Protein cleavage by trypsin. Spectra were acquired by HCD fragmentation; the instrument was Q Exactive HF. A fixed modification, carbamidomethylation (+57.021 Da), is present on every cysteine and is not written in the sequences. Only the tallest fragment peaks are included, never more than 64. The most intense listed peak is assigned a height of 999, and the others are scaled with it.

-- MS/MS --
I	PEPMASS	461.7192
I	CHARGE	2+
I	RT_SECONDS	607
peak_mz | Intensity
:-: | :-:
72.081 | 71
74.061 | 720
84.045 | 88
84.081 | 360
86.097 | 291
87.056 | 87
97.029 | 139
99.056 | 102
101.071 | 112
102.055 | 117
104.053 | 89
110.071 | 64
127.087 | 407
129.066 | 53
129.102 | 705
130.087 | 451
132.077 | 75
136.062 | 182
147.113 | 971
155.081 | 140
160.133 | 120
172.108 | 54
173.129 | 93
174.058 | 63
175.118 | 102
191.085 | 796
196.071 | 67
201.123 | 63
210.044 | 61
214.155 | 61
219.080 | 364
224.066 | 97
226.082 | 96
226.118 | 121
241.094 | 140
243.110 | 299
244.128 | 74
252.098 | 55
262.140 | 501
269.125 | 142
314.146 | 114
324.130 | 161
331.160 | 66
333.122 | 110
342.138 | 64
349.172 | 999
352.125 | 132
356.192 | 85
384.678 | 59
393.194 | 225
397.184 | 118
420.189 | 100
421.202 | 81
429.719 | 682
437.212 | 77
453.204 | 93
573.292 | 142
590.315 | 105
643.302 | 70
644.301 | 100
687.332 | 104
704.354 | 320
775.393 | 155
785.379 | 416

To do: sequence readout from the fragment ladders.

The precursor's neutral mass is 921.424 Da, given m/z 461.7192 and charge 2+.

From the C-terminus, the y series, with water plus one proton (19.018) as its origin:
y1 147.113: +128.095 = K
y2 262.140: +115.027 = D
y3 349.172: +87.032 = S
y5 590.315: +241.143 = a gap consistent with L/I + Q
y6 704.354: +114.039 = N
y7 775.393: +71.039 = A
MH+ minus the last y ion: 147.04 = M(+15.99)

b series, read from the N-terminus, starting from a proton (1.007):
b2 219.080: +218.073 = a gap consistent with A + M(+15.99), or M + S
b3 333.122: +114.042 = N

The steps fix M[Oxidation]AN{241.143}SDK, where a mass stands for residues that they leave open.

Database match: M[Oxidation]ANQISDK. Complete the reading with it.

Gap 241.143 -> QI (241.143)
Its calculated mass is 921.423 Da, and the precursor gives 921.424.

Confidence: secure, 99%
Peak identities:
y1 147.113
y2 262.140
y3 349.172
y5 590.315
y6 704.354
y7 775.393
b2 219.080
b3 333.122
y1-18 129.102
y1-17 130.087
y2-18 244.128
y3-18 331.160
y5-17 573.292
y6-17 687.332
b2-64 155.081
b3-64 269.125
b4-64 397.184
a2 191.085
parent-64^2+ 429.719
parent-17^2+ 453.204
int. IS-28 173.129
int. IS 201.123
int. NQ 243.110
int. ANQ 314.146
int. NQI 356.192
Q-17 immonium 84.045
K-17 immonium 84.081
L/I immonium 86.097
N immonium 87.056
Q immonium 101.071
M immonium 104.053